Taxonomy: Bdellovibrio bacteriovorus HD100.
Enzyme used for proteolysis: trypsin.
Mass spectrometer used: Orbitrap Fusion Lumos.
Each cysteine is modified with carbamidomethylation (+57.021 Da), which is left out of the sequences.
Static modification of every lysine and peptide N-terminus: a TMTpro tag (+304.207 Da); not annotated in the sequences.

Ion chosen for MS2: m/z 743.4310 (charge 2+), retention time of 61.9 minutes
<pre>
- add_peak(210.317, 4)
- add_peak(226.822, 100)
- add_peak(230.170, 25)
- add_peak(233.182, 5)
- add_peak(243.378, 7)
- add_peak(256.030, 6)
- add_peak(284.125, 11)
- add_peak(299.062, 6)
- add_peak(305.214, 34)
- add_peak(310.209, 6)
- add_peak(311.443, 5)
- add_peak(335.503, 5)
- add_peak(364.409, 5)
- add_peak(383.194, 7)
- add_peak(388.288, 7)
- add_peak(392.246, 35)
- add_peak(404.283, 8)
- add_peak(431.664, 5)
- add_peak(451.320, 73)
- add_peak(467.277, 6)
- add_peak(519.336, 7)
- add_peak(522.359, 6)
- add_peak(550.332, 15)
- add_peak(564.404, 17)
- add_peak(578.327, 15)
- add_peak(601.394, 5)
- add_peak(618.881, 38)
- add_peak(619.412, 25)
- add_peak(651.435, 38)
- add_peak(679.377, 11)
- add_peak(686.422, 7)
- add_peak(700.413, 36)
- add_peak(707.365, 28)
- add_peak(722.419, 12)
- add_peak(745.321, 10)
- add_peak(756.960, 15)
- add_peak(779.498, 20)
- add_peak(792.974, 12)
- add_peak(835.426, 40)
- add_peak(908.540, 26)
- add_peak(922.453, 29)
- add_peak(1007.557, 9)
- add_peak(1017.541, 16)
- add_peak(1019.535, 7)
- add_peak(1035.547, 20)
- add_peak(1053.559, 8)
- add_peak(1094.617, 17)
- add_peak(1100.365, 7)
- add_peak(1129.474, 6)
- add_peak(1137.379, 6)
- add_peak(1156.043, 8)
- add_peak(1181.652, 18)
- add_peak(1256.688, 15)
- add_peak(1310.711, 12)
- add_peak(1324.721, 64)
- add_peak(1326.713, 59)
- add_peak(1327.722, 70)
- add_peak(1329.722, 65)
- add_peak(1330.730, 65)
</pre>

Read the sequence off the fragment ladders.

The precursor at m/z 743.4310, charge 2+, has a neutral mass of 1484.847 Da.

y series, read from the C-terminus, starting from water plus a proton (19.018):
y1 451.320: +432.302 = K(+304.21)
y2 564.404: +113.084 = L/I
y3 651.435: +87.031 = S
y4 779.498: +128.063 = Q
y5 908.540: +129.042 = E
y6 1094.617: +186.077 = W
Final y -> MH+: 391.24 = S with the terminal +304.21

b-ion ladder, read starting at the N-terminus, from a single proton (1.007):
b1 392.246: +391.239 = S with the terminal +304.21
b2 578.327: +186.081 = W
b3 707.365: +129.038 = E
b4 835.426: +128.061 = Q
b5 922.453: +87.027 = S
b6 1035.547: +113.094 = L/I
Delta (MH+ - H2O - last b): 432.30 = K(+304.21)

Peptide matched to the spectrum: SWEQSLK, computed mass 1484.848 Da. Telling L from I takes more than these masses.

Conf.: confident
Identified fragments: 451.320 (y1) | 835.426 (b4) | 651.435 (y3) | 392.246 (b1) | 305.214 (intact tag) | 922.453 (b5) | 707.365 (b3) | 908.540 (y5) | 1035.547 (b6) | 779.498 (y4) | 1094.617 (y6) | 564.404 (y2) | 1017.541 (b6-H2O) | 550.332 (a2) | 578.327 (b2) | 679.377 (a3)